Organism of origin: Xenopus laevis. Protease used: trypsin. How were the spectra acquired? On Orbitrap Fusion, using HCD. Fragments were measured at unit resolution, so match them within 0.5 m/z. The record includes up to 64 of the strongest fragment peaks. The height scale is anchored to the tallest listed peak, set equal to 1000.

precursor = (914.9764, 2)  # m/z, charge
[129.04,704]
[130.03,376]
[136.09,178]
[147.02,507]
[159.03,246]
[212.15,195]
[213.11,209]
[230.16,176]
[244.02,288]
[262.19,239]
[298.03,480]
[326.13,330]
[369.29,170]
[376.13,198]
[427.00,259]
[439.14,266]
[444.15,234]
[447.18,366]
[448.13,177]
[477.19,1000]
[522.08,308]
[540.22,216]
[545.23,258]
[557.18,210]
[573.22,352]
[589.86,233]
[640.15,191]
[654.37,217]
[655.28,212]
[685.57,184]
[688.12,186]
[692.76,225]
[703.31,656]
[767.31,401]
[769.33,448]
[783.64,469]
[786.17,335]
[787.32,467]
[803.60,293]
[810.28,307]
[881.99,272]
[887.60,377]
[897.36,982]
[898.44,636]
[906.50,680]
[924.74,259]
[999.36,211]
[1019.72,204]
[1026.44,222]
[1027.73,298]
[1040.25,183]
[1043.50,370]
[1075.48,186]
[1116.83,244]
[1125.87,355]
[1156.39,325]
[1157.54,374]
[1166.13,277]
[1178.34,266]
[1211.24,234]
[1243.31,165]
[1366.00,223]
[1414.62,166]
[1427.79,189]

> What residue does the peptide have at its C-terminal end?
Lysine, written K.

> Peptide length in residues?
Number of residues: 15.

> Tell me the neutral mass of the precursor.
1827.938 Da, obtained as 2 × (m/z − 1.00728).

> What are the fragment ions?
y1 +K at 147.02, y2 +D at 262.19, y3 +N at 376.13, y4 +T at 477.19, y6 +LL at 703.31, y9 +QPD at 1043.50, y9++ at 522.08, y10 +I at 1156.39, b2 +KT at 230.16, b4 +WE at 545.23, y1-H2O at 129.04, y2-H2O at 244.02, y5-NH3 at 573.22, y9-NH3 at 1026.44, b2-H2O at 212.15, b2-NH3 at 213.11, b6-NH3 at 769.33, b7-NH3 or y8-H2O at 897.36, Imm-W at 159.03

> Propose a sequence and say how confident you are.
KTWEQIQPDLLTNDK (firm)

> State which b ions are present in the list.
b2 and b4.

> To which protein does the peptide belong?
Aminoacyl tRNA synthetase complex-interacting multifunctional protein 1 S homeolog isoform X1 (aimp1.S, A0A8J0TR51), residues 297 to 311; it is shared, with other genes numbering 2.

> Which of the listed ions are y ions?
y1, y2, y3, y4, y6, y9 and y10.